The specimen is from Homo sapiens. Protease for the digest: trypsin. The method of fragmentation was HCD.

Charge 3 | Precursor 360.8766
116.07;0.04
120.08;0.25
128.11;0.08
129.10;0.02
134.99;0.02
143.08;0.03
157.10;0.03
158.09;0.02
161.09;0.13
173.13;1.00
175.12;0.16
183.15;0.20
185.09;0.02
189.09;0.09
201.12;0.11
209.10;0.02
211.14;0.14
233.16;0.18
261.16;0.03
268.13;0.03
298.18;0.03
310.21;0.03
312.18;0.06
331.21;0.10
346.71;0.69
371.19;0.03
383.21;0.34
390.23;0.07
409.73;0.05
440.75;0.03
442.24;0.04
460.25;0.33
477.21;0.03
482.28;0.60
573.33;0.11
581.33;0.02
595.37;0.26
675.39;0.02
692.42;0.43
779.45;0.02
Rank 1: SITSPLVAHR
Confidence: very strong
Not ruled out: none found
Modified residues: none | Formula: C47H81N15O14 | Theoretical neutral mass: 1079.6087 Da | Mass error: -0.7 ppm | Protein: Serine/threonine-protein kinase PLK4 (PLK4, O00444) | Species: Homo sapiens | Residues whose order the peaks leave open: S1-I2
Fragment assignments:
* 175.12 = y1
* 312.18 = y2
* 383.21 = y3
* 482.28 = y4
* 595.37 = y5
* 692.42 = y6
* 346.71 = y6(2+)
* 779.45 = y7
* 390.23 = y7(2+)
* 440.75 = y8(2+)
* 201.12 = b2
* 158.09 = y1-NH3
* 675.39 = y6-NH3
* 371.19 = b4-H2O
* 581.33 = b6-H2O
* 173.13 = a2
* 157.10 = internal SP-CO
* 161.09 = internal TS-CO
* 183.15 = internal PL-CO
* 185.09 = internal SP
* 189.09 = internal TS
* 209.10 = internal AH
* 211.14 = internal PL
* 298.18 = internal SPL
* 310.21 = internal PLV